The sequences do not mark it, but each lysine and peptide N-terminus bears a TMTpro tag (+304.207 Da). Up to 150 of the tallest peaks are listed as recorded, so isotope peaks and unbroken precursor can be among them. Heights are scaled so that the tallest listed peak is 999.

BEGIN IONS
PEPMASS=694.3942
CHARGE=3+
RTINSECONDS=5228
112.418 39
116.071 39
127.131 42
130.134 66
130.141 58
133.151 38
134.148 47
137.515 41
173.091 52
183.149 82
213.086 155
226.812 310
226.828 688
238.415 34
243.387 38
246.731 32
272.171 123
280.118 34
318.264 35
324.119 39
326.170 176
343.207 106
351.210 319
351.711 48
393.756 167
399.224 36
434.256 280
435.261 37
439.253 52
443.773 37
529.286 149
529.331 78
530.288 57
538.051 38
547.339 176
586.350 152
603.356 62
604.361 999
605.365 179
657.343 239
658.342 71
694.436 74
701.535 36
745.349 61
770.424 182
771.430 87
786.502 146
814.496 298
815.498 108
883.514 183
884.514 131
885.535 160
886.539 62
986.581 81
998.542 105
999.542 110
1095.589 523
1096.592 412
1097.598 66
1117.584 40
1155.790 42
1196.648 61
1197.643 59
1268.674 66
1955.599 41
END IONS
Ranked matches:
1. EIGPIATPDLIQWAPR (99%)
Theoretical neutral mass: 2080.1642 Da | Precursor error: -1.6 ppm | Share of listed intensity explained: 71% | Bonds covered: 13 of 15 | Source protein: Acetyl-coenzyme A synthetase (acsA, Q6MNF1) | Protein positions: 583-598 | Measured neutral mass: 2080.161 Da | Residues the ladder does not order: P4-I5, P15-R16
Peak annotations: y(2) (272.171), y(3) (343.207), y(4) (529.286), y(5) (657.343), y(6) (770.424), y(7) (883.514), y(8) (998.542), y(9) (1095.589), y(10) (1196.648), b(1) (434.256), b(2) (547.339), b(3) (604.361), b(5) (814.496), b(6) (885.535), b(7) (986.581), b(2)-H2O (529.331), b(3)-H2O (586.350), a(5) (786.502), internal-AT (173.091), internal-PD (213.086), internal-PDL (326.170), internal-PDLI (439.253), reporter ion (127.131), reporter ion (130.134), reporter ion (130.141), reporter ion (133.151), reporter ion (134.148), b(1) iso1 (435.261), y(4) iso1 (530.288), b(3) iso1 (605.365), y(5) iso1 (658.342), y(6) iso1 (771.430), b(5) iso1 (815.498), y(7) iso1 (884.514), b(6) iso1 (886.539), y(8) iso1 (999.542), y(9) iso1 (1096.592), y(9) iso2 (1097.598), y(10) iso1 (1197.643)

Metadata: Material from Bdellovibrio bacteriovorus HD100 was analysed. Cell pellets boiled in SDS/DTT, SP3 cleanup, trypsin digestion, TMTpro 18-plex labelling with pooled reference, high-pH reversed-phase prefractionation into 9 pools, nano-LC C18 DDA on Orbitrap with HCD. Sample conditions: strain: HD100 and K-12 MG1655; material: cell pellet; genotype: wild type; medium: Ca/HEPES buffer. Protein digestion was performed with trypsin. Spectra were acquired on Orbitrap Fusion Lumos.